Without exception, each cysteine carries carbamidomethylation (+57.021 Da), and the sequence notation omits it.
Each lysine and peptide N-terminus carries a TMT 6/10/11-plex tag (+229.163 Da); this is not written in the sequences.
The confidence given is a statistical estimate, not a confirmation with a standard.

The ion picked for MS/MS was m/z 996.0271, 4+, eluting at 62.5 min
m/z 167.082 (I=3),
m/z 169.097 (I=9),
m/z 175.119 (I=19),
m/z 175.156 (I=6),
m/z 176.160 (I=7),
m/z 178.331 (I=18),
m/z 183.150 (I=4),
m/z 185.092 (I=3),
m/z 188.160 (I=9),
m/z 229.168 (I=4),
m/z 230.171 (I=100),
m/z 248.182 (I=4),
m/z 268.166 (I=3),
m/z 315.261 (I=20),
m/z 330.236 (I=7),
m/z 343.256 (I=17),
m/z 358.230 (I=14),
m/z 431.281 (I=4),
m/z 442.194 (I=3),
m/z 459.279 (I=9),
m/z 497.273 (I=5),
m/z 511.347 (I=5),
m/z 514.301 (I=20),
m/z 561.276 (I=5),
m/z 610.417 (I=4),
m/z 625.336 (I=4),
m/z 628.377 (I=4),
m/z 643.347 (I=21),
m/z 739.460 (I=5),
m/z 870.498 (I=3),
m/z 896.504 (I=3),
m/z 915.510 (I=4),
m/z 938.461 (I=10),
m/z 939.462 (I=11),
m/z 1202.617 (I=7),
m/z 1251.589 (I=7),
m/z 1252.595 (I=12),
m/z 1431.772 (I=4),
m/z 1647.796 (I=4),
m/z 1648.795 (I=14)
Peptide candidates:
#1 QTPSGPTKPSEGPAKVEEEAAPSIFDEPLER 60%
Precursor neutral mass: 3980.079 Da
Assigned peaks:
175.119: y1+
230.171: tag ion
330.236: a1+
358.230: b1+
431.281: a2+
459.279: b2+
497.273: y4-NH3+
514.301: y4+
625.336: y5-H2O+
628.377: b8++
643.347: y5+
1202.617: y10+

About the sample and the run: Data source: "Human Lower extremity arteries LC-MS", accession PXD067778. Species of origin: Homo sapiens. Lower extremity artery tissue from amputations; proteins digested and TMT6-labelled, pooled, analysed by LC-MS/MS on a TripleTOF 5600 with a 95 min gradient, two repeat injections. The protease here was trypsin. For these measurements the instrument was TripleTOF 5600 and fragmentation was done by HCD.